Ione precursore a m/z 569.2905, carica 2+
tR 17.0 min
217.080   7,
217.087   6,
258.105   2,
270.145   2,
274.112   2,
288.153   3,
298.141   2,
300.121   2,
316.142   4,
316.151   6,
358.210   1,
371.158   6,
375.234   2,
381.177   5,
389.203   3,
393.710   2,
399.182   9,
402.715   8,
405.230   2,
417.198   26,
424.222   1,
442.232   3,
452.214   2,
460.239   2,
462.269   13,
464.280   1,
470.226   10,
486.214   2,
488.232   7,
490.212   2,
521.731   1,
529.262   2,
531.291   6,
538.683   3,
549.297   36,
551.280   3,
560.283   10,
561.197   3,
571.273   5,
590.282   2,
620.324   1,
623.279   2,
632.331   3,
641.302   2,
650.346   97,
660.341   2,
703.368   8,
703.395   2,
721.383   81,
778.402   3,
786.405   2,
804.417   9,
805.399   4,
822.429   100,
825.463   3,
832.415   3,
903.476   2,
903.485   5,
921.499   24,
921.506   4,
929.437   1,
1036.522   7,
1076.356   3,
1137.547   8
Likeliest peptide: TDVTATSSTVR, probability 0.99
Modifications: none
Share of listed intensity explained: 84%
Bond coverage: 8 of 10
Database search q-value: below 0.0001
Protein match: Long-chain fatty acid transport protein (CCNA_02179, A0A0H3CA13)
Position in protein: 402-412
Measured neutral mass: 1136.566 Da
Residues the ladder does not order: T9-R11
Peak labels: 375.234 y3; 462.269 y4; 549.297 y5; 650.346 y6; 721.383 y7; 822.429 y8; 921.499 y9; 1036.522 y10; 217.080 b2; 316.151 b3; 417.198 b4; 488.232 b5; 358.210 y3-NH3; 531.291 y5-H2O; 632.331 y6-H2O; 703.368 y7-H2O; 804.417 y8-H2O; 805.399 y8-NH3; 402.715 y8-H2O^2+; 903.485 y9-H2O; 298.141 b3-H2O; 399.182 b4-H2O; 470.226 b5-H2O; 571.273 b6-H2O; 288.153 a3; 389.203 a4; 460.239 a5; 560.283 prec-H2O^2+

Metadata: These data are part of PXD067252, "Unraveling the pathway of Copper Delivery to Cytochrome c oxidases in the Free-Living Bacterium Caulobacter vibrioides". Sample: Caulobacter vibrioides NA1000. Conditions of this sample: strain: NA1000; material: whole cells. Peptides were generated by digestion with trypsin. Analysis was carried out on timsTOF Pro.